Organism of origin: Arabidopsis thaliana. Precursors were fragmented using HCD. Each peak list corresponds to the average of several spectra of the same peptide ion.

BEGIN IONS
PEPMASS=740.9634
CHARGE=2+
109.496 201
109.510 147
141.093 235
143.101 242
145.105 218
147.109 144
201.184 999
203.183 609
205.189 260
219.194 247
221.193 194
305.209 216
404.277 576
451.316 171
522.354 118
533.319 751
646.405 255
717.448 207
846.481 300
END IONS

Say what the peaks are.
b2 = 533.319, b1 = 404.277, b5 = 846.481, b3 = 646.405, cleaved tag = 305.209, b4 = 717.448, y1 = 451.316, y2 = 522.354

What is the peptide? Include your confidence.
{"[+304.2054]-VEIAELAK[+304.2054]": 0.99}